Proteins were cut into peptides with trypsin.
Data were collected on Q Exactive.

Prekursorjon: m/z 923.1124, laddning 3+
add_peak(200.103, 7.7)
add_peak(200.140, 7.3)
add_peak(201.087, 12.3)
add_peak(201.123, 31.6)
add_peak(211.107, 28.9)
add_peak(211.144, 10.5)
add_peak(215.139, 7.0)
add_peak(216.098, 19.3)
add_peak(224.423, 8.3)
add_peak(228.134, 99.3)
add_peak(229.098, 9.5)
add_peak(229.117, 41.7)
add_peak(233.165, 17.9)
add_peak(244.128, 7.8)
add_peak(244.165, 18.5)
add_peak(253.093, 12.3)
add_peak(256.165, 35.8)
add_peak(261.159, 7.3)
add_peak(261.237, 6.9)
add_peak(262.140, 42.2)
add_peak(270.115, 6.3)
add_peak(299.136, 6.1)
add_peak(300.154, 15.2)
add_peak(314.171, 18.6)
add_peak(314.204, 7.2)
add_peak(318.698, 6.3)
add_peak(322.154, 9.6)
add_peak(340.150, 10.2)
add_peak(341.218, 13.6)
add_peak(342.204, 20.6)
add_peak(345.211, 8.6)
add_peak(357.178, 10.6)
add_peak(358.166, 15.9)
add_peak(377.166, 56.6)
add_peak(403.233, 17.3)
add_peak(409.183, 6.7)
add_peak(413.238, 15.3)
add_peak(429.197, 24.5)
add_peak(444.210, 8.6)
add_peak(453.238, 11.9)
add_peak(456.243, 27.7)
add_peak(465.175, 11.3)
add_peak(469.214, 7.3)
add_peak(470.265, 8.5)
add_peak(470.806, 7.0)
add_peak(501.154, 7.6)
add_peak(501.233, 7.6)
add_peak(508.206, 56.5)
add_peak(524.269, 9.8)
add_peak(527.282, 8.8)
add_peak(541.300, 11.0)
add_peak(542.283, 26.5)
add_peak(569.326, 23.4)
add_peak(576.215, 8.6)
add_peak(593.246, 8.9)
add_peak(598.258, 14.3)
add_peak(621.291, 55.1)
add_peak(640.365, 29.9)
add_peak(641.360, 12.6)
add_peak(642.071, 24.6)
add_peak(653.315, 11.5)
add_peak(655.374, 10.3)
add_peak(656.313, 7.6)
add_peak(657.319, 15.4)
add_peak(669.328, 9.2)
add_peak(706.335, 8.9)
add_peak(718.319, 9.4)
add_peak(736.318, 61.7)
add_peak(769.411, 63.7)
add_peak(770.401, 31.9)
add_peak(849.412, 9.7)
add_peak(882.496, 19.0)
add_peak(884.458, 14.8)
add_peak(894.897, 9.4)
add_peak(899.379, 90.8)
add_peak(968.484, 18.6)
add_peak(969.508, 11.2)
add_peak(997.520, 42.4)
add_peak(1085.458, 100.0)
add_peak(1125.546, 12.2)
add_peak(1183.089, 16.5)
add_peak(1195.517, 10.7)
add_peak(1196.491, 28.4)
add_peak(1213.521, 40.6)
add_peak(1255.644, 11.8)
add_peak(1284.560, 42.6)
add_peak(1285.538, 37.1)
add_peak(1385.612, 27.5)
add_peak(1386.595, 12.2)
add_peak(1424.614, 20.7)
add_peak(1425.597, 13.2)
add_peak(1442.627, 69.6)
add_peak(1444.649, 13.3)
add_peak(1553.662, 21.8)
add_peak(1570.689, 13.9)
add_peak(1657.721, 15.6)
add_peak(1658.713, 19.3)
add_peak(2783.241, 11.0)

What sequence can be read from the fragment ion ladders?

Charge 3+ and m/z 923.1124 put the neutral mass of the precursor at 2766.315 Da.

y series, C-terminal end first, starting from the mass of water plus a proton (19.018):
y2 262.140: +243.122 = a gap that could be D + K, or R + S
y3 377.166: +115.026 = D
y4 508.206: +131.040 = M
y5 621.291: +113.085 = L/I
y6 736.318: +115.027 = D
y7 899.379: +163.061 = Y
y8 1085.458: +186.079 = W
y9 1213.521: +128.063 = Q
y10 1284.560: +71.039 = A
y11 1385.612: +101.052 = T
y12 1442.627: +57.015 = G
y13 1570.689: +128.062 = Q
y14 1657.721: +87.032 = S
The last y ion falls 1109.60 short of MH+, which corresponds to a stretch that the mass alone does not identify

b ions: N-terminus first, starting mass one proton (1.007):
b2 228.134: +227.127 = a gap that could be A + R, or L/I + N, or Q + V
b3 341.218: +113.084 = L/I
b4 456.243: +115.025 = D
b5 569.326: +113.083 = L/I
b6 640.365: +71.039 = A
b7 769.411: +129.046 = E
b8 882.496: +113.085 = L/I
b9 997.520: +115.024 = D

The complement of y 1657.721 lies 113.09 from b 997.520: L/I

What the steps support is [227.127]LDLAELDLSQGTAQWYDLMD[243.122]; they leave the rest open. L is written for L/I.

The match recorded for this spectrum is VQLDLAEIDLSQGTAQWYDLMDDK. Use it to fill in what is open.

Gap 227.127 -> VQ (227.127)
Gap 243.122 -> DK (243.122)
Whole peptide: calculated 2766.306 Da, measured 2766.315.

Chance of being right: 0.99
Interpreted peaks: 200.103 [AQ internal] | 200.140 [a2] | 201.087 [AE internal] | 201.123 [LS internal] | 211.107 [b2-NH3] | 216.098 [SQ internal] | 228.134 [b2] | 229.117 [LD internal] | 244.128 [y2-H2O] | 262.140 [y2] | 300.154 [DLA internal] | 314.171 [LAE internal] | 341.218 [b3] | 342.204 [LDL internal] | 357.178 [QLD internal] | 377.166 [y3] | 413.238 [LDLA internal] | 429.197 [DLAE internal] | 444.210 [DLSQ internal] | 456.243 [b4] | 465.175 [WYD internal] | 508.206 [y4] | 569.326 [b5] | 598.258 [y9-H2O 2+] | 621.291 [y5] | 640.365 [b6] | 736.318 [y6] | 769.411 [b7] | 882.496 [b8] | 899.379 [y7] | 997.520 [b9] | 1085.458 [y8] | 1195.517 [y9-H2O] | 1196.491 [y9-NH3] | 1213.521 [y9] | 1284.560 [y10] | 1385.612 [y11] | 1424.614 [y12-H2O] | 1425.597 [y12-NH3] | 1442.627 [y12] | 1553.662 [y13-NH3] | 1570.689 [y13] | 1657.721 [y14] | 1658.713 [y14 13C]